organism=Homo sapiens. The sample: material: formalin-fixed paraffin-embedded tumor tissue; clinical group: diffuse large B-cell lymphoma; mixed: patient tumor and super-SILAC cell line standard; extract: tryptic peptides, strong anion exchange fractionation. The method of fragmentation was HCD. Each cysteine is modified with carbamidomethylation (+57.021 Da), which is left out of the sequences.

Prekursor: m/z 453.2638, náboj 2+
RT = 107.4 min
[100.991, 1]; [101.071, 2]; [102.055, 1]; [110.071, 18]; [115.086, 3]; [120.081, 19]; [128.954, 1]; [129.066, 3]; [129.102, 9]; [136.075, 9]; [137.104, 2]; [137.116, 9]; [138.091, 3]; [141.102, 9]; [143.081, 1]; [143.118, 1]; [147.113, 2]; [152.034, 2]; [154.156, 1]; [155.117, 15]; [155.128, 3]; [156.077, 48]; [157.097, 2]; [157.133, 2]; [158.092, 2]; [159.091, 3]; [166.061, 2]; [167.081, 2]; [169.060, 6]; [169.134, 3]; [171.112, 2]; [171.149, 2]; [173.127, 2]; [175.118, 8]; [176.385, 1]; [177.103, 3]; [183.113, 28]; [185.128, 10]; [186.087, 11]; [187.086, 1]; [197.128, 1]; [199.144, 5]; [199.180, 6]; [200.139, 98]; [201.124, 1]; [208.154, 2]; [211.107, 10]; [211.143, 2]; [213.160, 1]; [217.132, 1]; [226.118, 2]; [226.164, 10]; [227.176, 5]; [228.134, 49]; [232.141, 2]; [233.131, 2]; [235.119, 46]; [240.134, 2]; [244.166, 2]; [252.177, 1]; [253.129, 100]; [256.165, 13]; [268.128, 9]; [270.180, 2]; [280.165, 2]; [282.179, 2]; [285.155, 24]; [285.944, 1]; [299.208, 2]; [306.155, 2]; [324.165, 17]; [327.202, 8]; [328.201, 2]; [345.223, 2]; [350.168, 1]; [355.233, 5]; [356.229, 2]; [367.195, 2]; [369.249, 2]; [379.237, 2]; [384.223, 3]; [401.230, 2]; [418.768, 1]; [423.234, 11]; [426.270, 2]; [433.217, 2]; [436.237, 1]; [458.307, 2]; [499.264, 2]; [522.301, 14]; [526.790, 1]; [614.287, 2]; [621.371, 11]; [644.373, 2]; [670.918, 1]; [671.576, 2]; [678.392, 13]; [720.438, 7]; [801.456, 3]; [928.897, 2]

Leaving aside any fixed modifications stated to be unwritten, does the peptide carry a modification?
No.

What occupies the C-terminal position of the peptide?
H, that is, histidine.

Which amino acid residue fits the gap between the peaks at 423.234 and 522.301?
The difference is 99.067, which corresponds to valine (V), residue mass 99.068.

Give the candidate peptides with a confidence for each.
NLGVVVAPH 99%

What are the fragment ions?
y2+ at 253.129, a2+ at 200.139, b2+ at 228.134, y1+ at 156.077, y2-H2O+ at 235.119, b3+ at 285.155, immonium H at 110.071, y3+ at 324.165, y5+ at 522.301, internal-GVV at 256.165, y7+ at 678.392, y4+ at 423.234, y6+ at 621.371, b2-NH3+ at 211.107, b3-NH3+ at 268.128, internal-GV-CO at 129.102, internal-VV at 199.144, internal-GVVV at 355.233, b4+ at 384.223, y3-H2O+ at 306.155, b4-NH3+ at 367.195, internal-VV-CO at 171.149, internal-LGV at 270.180, internal-GV at 157.097, a4+ at 356.229, internal-LG at 171.112, internal-LGVV at 369.249, internal-LG-CO at 143.118

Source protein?
Large ribosomal subunit protein bL9m (MRPL9, Q9BYD2), residues 196 to 204.

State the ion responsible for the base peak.
Ion: y2+. m/z: 253.129. Corresponds to the last 2 residues (PH), charge 1+.

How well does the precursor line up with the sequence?
Calc. m/z 453.2638, error 0.0 ppm.

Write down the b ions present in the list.
b2, b3 and b4.